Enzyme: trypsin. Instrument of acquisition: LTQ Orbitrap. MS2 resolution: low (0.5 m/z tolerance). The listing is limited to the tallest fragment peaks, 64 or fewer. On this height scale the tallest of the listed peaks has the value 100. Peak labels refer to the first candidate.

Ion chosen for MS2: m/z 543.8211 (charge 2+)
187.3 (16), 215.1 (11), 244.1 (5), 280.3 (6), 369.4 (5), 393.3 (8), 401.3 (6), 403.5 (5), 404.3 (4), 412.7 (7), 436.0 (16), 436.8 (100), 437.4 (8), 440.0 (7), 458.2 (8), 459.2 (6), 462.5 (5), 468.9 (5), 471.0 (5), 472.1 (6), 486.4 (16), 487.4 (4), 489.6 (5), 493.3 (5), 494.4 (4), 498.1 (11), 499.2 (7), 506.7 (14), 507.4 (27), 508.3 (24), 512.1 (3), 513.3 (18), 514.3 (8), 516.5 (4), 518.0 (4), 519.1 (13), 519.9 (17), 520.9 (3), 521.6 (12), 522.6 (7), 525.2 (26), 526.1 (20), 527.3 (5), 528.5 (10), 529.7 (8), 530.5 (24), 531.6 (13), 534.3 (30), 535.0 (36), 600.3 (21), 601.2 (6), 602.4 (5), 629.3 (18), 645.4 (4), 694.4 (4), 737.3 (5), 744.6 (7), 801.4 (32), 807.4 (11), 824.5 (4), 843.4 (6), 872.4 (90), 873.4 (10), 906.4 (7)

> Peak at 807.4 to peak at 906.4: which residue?
The distance between the peaks is 99.0, which fits the residue mass of valine (V), 99.1.

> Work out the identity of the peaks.
393.3 y(3) +IVR(+6), 530.5 y(4) +H, 629.3 y(5) +V, 801.4 y(7) +GD, 401.3 y(7)^2, 872.4 y(8) +A, 436.8 y(8)^2, 493.3 y(9)^2 +L, 215.1 b(2) +TL, 458.2 b(5) +AGD, 694.4 b(7) +VH, 807.4 b(8) +I, 906.4 b(9) +V, 513.3 y(4)-NH3, 440.0 b(5)-H2O, 535.0 precursor-H2O^2, 514.3 y(4)-NH3 isotope, 873.4 y(8) isotope

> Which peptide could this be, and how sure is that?
TLAGDVHIVR(+6) 99%

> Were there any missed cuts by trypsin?
Zero missed sites.

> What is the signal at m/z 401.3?
The m/z 401.3 peak is y(7)^2, meaning the last 7 residues (GDVHIVR), charge 2+.

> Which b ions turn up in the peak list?
b2, b5, b7, b8 and b9.

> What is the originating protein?
Vacuolar protein sorting-associated protein 29 (Vps29, Q9QZ88), residues 51 to 60.